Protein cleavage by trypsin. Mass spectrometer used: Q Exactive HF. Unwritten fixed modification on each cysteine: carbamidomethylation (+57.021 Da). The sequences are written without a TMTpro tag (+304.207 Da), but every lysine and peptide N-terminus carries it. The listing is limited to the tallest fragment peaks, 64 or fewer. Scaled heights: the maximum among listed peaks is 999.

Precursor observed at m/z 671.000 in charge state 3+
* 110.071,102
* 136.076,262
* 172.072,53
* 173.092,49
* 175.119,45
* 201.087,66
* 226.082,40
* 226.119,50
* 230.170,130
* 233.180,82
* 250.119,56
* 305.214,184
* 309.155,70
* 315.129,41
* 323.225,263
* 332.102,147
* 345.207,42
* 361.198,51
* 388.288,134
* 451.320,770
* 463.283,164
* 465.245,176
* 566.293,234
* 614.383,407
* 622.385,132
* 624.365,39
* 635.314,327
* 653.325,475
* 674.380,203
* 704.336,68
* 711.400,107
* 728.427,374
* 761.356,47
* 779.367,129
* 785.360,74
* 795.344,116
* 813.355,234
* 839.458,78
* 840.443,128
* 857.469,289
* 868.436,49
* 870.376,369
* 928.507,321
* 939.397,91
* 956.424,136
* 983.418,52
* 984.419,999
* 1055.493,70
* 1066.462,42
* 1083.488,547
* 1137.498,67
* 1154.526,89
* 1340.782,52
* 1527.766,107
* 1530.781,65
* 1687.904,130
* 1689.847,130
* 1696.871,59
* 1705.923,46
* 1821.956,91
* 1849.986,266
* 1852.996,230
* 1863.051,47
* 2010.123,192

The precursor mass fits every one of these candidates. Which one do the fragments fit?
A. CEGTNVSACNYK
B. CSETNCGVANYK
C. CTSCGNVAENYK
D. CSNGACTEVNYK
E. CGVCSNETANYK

Answer: C (CTSCGNVAENYK).

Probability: 99%
Peak assignments: 136.076 [Y immonium] | 172.072 [int. GN] | 173.092 [int. AE-CO] | 201.087 [int. AE] | 305.214 [cleaved tag] | 315.129 [int. AEN] | 332.102 [int. CGN] | 451.320 [y1+] | 465.245 [b1+] | 566.293 [b2+] | 614.383 [y2+] | 635.314 [b3-H2O+] | 653.325 [b3+] | 711.400 [y3-NH3+] | 728.427 [y3+] | 785.360 [a4+] | 795.344 [b4-H2O+] | 813.355 [b4+] | 839.458 [y4-H2O+] | 840.443 [y4-NH3+] | 857.469 [y4+] | 870.376 [b5+] | 928.507 [y5+] | 956.424 [a6+] | 984.419 [b6+] | 1055.493 [a7+] | 1066.462 [b7-NH3+] | 1083.488 [b7+] | 1137.498 [b8-NH3+] | 1154.526 [b8+]